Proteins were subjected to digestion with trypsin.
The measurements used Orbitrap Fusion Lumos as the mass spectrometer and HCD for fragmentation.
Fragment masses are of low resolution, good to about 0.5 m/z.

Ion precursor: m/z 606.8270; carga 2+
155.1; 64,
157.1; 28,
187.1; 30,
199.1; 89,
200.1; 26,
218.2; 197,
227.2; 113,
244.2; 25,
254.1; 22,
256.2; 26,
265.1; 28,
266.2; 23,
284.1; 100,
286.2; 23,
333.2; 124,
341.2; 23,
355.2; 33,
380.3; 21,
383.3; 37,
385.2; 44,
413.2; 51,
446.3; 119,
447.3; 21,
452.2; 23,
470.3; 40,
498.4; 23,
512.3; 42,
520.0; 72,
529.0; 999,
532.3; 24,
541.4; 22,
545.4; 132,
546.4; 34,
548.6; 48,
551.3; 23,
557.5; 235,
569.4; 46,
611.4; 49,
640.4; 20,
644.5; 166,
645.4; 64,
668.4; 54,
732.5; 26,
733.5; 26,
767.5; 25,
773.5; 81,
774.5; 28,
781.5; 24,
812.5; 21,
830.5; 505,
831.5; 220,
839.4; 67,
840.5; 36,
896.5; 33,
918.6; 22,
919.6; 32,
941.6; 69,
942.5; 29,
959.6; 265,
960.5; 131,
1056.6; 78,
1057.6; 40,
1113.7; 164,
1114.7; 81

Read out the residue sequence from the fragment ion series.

The neutral mass is 1211.639 Da for the 2+ precursor at m/z 606.8270.

y series, C-terminal residue first, counted from water plus a proton (19.018):
y2 218.2: +199.2 = a gap, perhaps A + K/Q
y3 333.2: +115.0 = D
y4 446.3: +113.1 = L/I
y5 545.4: +99.1 = V
y6 644.5: +99.1 = V
y7 773.5: +129.0 = E
y8 830.5: +57.0 = G
y9 959.6: +129.1 = E
y10 1056.6: +97.0 = P
y11 1113.7: +57.1 = G
Intact peptide (MH+) less the final y ion: 98.9 = V

The b series is read from the N-terminus and starts from a proton (1.007):
b ion 157.1: +156.1 = a gap, perhaps R, or G + V
b ion 254.1: +97.0 = P
b ion 383.3: +129.2 = E
b ion 569.4: +186.1 = a gap, perhaps W, or A + D, or E + G, or S + V
b ion 668.4: +99.0 = V
b ion 767.5: +99.1 = V

The steps fix VGPEGEVVLD[gap 199.2], where a mass stands for residues that they leave open. Mass does not tell L from I, so L stands for either.

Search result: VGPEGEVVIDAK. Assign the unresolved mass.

The gap of 199.2 is AK, calculated 199.132.
Peptide mass: 1211.640 Da (calculated).

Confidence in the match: confident
Annotation:
  157.1 b2
  218.2 y2
  254.1 b3
  333.2 y3
  355.2 a4
  383.3 b4
  446.3 y4
  447.3 y4 iso1
  529.0 y10^2
  545.4 y5
  546.4 y5 iso1
  551.3 b6-H2O
  557.5 y11^2
  569.4 b6
  640.4 a7
  644.5 y6
  645.4 y6 iso1
  668.4 b7
  767.5 b8
  773.5 y7
  774.5 y7 iso1
  812.5 y8-H2O
  830.5 y8
  831.5 y8 iso1
  941.6 y9-H2O
  959.6 y9
  960.5 y9 iso1
  1056.6 y10
  1057.6 y10 iso1
  1113.7 y11
  1114.7 y11 iso1